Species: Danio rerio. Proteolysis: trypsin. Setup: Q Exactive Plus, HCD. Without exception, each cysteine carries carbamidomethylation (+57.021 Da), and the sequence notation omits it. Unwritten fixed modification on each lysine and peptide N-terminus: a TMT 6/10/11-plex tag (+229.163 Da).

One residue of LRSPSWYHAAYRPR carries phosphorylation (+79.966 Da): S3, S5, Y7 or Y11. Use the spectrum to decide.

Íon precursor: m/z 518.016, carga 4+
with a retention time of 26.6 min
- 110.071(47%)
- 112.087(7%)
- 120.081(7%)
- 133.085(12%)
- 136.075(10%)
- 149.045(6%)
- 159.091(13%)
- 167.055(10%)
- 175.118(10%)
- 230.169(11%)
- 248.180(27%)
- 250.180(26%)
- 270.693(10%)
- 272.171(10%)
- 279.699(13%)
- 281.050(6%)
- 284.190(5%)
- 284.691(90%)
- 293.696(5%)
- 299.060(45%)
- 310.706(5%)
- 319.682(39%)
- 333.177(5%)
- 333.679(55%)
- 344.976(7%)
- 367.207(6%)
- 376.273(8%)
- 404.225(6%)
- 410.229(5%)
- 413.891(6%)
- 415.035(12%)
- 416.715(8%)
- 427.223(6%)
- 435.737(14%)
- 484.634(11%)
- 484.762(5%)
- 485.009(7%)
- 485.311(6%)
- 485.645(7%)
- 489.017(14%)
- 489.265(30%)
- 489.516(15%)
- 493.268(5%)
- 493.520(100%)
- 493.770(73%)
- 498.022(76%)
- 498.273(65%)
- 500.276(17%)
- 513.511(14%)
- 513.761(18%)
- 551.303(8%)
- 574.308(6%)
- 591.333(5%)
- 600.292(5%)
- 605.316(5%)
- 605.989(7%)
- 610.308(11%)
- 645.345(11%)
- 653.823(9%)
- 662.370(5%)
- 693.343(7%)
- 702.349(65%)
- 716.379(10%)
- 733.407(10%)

The site is S3: LRS[Phospho]PSWYHAAYRPR. A modification at S3 accounts for b3^2+ at 333.679, y10^2+ at 653.823 and y11^2+ at 702.349, whereas one at S5 does not. b3^2+ at 333.679, y9^2+ at 610.308 and y11^2+ at 702.349 can be explained by S3 but not by Y7. It is S3, and not Y11, that fits b3^2+ at 333.679, y7^2+ at 435.737 and y11^2+ at 702.349.

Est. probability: 98%
Assigned peaks:
110.071 → H immonium
112.087 → R-NH3 immonium
136.075 → Y immonium
159.091 → W immonium
175.118 → y1
230.169 → tag ion
250.180 → b2^2+
272.171 → y2
284.691 → b3-H3PO4^2+
333.679 → b3^2+
367.207 → y6^2+
416.715 → b5-H2O^2+
427.223 → y7-NH3^2+
435.737 → y7^2+
493.520 → p-H3PO4^4+
493.770 → p-H3PO4^4+ iso1
513.511 → p-H2O^4+
513.761 → p-NH3^4+
551.303 → b7-H3PO4^2+
574.308 → y4-NH3
591.333 → y4
600.292 → b7^2+
610.308 → y9^2+
645.345 → y5-NH3
653.823 → y10^2+
662.370 → y5
693.343 → y11-H2O^2+
702.349 → y11^2+
716.379 → y6-NH3
733.407 → y6